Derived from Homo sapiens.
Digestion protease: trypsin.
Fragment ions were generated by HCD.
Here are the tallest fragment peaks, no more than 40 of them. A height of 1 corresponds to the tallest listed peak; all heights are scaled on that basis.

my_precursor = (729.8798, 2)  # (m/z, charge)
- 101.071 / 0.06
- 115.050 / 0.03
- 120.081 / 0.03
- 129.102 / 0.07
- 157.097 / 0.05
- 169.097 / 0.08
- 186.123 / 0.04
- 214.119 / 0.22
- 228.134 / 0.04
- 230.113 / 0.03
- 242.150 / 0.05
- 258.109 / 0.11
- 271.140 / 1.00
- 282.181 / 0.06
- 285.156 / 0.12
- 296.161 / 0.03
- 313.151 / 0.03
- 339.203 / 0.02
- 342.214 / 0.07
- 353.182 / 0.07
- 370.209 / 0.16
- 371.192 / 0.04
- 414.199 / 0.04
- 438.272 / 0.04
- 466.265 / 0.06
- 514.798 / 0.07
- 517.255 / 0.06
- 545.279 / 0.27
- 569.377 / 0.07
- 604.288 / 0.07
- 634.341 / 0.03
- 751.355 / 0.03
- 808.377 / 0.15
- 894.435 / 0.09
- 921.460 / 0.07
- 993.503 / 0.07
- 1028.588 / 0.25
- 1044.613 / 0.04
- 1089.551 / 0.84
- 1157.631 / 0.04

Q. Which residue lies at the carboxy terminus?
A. Arginine (R).

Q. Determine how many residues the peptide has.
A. 14 residues long.

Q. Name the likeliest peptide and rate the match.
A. (carb)-AVGVPALGFSPMNR
Confidence: very high

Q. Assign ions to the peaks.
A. 271.140 = b3; 1089.551 = y10; 545.279 = y10^2; 214.119 = b2; 370.209 = b4; 808.377 = y7; 169.097 = internal PA; 604.288 = y5; 342.214 = a4; 129.102 = internal VG-28; 921.460 = y8; 517.255 = y4; 282.181 = internal PAL; 242.150 = internal ALG; 157.097 = internal VG; 186.123 = a2; 115.050 = b1; 751.355 = y6; 120.081 = imm F; 339.203 = internal PALG

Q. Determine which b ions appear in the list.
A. b1, b2, b3 and b4.

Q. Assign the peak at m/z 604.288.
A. The signal at m/z 604.288 is annotated y5: the last 5 residues (SPMNR), charge 1+.

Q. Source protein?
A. Aminoacylase-1 (ACY1, Q03154), residues 354 to 367.